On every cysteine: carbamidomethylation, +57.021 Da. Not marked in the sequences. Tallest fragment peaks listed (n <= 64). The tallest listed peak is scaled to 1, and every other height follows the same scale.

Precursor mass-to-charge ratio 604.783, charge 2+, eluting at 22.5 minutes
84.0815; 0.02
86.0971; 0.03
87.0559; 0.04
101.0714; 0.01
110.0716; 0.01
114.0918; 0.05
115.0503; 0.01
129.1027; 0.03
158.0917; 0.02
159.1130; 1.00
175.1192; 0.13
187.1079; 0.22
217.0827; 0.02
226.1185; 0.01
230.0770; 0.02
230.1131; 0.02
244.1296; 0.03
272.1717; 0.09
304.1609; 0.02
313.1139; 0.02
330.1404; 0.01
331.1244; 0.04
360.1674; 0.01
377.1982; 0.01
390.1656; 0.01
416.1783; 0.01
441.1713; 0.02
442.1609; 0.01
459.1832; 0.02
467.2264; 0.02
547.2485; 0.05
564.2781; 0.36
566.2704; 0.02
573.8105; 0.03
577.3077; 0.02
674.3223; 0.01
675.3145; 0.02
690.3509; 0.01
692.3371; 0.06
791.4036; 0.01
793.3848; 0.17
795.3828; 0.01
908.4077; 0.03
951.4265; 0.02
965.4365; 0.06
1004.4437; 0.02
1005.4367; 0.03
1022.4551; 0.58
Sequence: SVGGS(fo)TQPYER
Confidence: 90%
Next best: -
Intensity explained: 87%; Bond coverage: 9 of 10; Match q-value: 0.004; Observed mass: 1207.551 Da
Fragment assignments:
ion	m/z
a2	159.1130
y9	1022.4551
y4	564.2781
b2	187.1079
y6	793.3848
y1	175.1192
y5	692.3371
y8	965.4365
y4-NH3	547.2485
internal-GG-CO	87.0559
internal-GGS(fo)T	331.1244
y7	908.4077
b3	244.1296
y9-NH3	1005.4367
y9-H2O	1004.4437
y5-NH3	675.3145
internal-GGS(fo)	230.0770
internal-TQ	230.1131
y2	304.1609
internal-S(fo)T	217.0827
y1-NH3	158.0917
y3	467.2264
internal-GG	115.0503
y5-H2O	674.3223
internal-PYE	390.1656
b3-H2O	226.1185
Imm-Q	101.0714
b5	416.1783

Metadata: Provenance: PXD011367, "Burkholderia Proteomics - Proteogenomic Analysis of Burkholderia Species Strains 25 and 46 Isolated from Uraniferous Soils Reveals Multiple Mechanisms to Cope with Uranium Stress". Sampled organism(s): Burkholderia sp. H5.7(2011). Experimental condition: strain: SRS-46; genome: SAMN08567954; material: cells; treatment: untreated (no uranium); dose: 0 µM uranium; time: 1 day; medium: 4 M medium with 0.04% yeast extract. Protease for the digest: trypsin. MS used: Q Exactive.